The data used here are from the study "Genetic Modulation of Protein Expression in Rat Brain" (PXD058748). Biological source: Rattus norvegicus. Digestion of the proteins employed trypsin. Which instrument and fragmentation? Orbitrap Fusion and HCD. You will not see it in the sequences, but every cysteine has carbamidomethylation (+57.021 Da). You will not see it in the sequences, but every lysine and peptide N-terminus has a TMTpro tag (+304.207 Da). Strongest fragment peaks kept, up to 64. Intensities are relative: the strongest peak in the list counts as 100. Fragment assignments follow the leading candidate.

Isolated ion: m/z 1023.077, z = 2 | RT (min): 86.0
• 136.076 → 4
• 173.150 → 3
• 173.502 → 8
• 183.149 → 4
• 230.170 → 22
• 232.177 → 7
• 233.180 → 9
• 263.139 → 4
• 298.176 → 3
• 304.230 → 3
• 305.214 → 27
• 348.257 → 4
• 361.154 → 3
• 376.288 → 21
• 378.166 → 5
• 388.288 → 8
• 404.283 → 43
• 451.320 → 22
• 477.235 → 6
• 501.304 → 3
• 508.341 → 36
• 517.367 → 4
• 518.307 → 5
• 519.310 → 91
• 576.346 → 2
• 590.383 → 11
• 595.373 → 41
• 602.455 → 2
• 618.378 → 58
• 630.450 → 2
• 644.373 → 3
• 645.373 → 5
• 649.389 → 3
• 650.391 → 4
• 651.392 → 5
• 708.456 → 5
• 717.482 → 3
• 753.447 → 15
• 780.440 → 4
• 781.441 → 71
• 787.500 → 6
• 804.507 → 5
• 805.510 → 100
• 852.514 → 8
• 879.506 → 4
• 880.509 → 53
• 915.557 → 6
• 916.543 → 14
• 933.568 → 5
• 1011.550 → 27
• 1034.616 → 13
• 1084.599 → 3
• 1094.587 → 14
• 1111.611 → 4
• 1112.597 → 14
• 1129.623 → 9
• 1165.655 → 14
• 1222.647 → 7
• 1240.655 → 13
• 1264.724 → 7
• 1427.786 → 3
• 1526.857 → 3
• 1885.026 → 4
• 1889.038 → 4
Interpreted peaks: y1 +K 451.320, y2 +G 508.341, y3 +S 595.373, y4 +L 708.456, y5 +P 805.510, y6 +Q 933.568, y7 +T 1034.616, y8 +M 1165.655, y9 +V 1264.724, y10 +Y 1427.786, y11 +V 1526.857, b1 +V 404.283, b2 +D 519.310, b3 +V 618.378, b4 +Y 781.441, b5 +V 880.509, b6 +M 1011.550, b7 +T 1112.597, b8 +Q 1240.655, y5-H2O 787.500, y6-H2O 915.557, y6-NH3 916.543, b2-H2O 501.304, b7-H2O 1094.587, b8-H2O 1222.647, a1 376.288, a3 590.383, a4 753.447, a5 852.514, a7 1084.599, internal VY 263.139, internal PLS 298.176, internal MTQ 361.154, internal DVY 378.166, internal DVYV 477.235, immonium Y 136.076, intact tag 305.214
Ranked matches:
  VDVYVMTQPLSGK (confidence 90%)
Formula: C80[13C]14H155N17[15N]4O26S; Organism: Rattus norvegicus; Residues the ladder does not order: none